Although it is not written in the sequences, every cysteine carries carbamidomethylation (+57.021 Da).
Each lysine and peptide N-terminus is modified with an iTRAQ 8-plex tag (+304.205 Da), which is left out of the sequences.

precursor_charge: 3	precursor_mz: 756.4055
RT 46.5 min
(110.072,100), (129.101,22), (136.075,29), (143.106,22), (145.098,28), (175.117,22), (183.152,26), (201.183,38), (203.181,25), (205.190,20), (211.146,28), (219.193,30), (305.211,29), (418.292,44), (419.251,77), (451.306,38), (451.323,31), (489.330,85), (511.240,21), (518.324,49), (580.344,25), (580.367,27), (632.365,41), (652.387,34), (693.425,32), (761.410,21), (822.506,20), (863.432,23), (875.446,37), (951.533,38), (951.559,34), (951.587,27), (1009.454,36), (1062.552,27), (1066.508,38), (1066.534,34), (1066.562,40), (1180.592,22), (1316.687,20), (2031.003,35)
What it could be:
#1 LAYIADHLGFSWTELAR	fairly confident, 90%
PTMs: only the fixed ones
Formula: C99[13C]7H159N26[15N]O28
Monoisotopic mass: 2266.2053 Da
Precursor error: -4.7 ppm
Organism: Felis catus
Neutral mass: 2266.195 Da
Stretches of unproven order: I4-D6, H7-L8, G9-A16
Interpreted peaks:
* 110.072 = imm(H)
* 136.075 = imm(Y)
* 175.117 = y1
* 305.211 = intact tag
* 418.292 = b1
* 489.330 = b2
* 652.387 = b3
* 951.533 = b6
* 1066.534 = y9
* 1316.687 = y11

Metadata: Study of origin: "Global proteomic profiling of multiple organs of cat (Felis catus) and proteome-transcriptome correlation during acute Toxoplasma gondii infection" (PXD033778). The sample derives from Felis catus. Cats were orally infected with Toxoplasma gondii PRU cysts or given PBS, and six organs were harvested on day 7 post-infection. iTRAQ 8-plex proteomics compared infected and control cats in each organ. Sample conditions: time: 7 days post-infection. The proteins were cleaved with trypsin. MS instrument: TripleTOF 5600.